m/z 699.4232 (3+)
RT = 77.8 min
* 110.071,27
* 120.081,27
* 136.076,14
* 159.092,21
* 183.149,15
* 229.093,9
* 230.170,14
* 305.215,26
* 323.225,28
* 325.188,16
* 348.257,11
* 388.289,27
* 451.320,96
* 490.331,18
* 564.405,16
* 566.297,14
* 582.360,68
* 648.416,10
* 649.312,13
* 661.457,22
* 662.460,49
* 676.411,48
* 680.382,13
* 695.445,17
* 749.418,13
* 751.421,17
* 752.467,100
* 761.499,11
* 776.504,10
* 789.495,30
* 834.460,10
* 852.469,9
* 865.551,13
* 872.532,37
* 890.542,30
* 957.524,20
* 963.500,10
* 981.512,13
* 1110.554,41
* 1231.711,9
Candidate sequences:
1. K(+304.21)GWLTINNIGIMK(+304.21) (0.98)
Calculated mass: 2095.2473 Da
Precursor error: +0.2 ppm
Bond coverage: 9 of 12
Protein match: Dynamin-1 (Dnm1, P21575)
Protein positions: 523-535
Protein's organism: Rattus norvegicus
Residues the ladder does not order: K1-G2, I6-N8
Assigned peaks: 159.092 immonium W | 229.093 int(NN) | 305.215 intact tag | 451.320 y1 | 490.331 b2 | 582.360 y2 | 648.416 a3 | 676.411 b3 | 695.445 y3 | 752.467 y4 | 761.499 a4 | 789.495 b4 | 865.551 y5 | 872.532 b5-H2O | 890.542 b5 | 1231.711 b8

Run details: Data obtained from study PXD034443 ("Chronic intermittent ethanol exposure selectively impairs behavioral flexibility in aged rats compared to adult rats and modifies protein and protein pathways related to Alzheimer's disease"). This sample is of Rattus norvegicus origin. Peptides were generated by digestion with trypsin. The experiment used Q Exactive HF as its mass spectrometer.